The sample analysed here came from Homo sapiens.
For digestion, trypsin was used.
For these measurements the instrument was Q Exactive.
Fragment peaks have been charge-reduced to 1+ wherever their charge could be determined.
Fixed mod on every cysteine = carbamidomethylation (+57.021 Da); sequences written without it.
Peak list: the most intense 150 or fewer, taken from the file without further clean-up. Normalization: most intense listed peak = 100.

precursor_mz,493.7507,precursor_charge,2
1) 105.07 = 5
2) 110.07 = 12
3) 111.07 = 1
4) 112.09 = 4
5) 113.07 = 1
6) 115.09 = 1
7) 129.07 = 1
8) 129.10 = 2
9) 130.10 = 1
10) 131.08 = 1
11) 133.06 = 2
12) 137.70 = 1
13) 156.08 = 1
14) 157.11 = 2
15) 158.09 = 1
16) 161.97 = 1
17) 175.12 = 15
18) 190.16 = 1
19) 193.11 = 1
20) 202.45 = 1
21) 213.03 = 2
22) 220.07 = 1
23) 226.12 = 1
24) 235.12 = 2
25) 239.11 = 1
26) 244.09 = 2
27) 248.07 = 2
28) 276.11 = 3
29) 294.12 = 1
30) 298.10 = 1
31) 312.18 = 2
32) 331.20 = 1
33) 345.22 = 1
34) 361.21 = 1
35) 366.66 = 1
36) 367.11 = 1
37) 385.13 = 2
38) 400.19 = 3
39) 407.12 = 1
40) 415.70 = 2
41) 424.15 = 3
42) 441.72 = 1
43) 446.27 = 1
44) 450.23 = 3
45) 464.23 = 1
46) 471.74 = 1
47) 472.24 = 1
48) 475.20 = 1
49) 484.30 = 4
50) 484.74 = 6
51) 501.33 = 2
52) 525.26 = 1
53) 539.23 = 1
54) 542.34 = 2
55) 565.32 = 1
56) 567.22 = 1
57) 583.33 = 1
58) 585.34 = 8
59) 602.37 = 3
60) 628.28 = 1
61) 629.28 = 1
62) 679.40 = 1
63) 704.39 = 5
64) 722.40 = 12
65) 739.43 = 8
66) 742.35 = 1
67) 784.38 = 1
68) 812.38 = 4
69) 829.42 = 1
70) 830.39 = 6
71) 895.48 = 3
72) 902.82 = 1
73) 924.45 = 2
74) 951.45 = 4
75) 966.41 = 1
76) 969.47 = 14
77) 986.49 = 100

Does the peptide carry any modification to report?
No, nothing to report.

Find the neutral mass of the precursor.
The expression (m/z − 1.00728) × 2 evaluates to 985.487 Da.

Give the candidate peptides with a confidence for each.
SCHTGLRR [0.99]

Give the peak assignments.
986.49 → p+
175.12 → y1+
722.40 → y6-NH3+
110.07 → imm(H)
739.43 → y6+
585.34 → y5-NH3+
484.74 → p-H2O++
812.38 → b7+
484.30 → y4-NH3+
112.09 → imm(R-NH3)
602.37 → y5+
450.23 → y7++
501.33 → y4+
385.13 → b3+
248.07 → b2+
157.11 → y1-H2O+
784.38 → a7+
158.09 → y1-NH3+
441.72 → y7-NH3++
367.11 → b3-H2O+
361.21 → y6-H2O++
220.07 → a2+
111.07 → imm(H) M+1

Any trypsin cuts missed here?
1, on the C-terminal side of R7.

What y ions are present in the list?
y1, y4, y5, y6 and y7.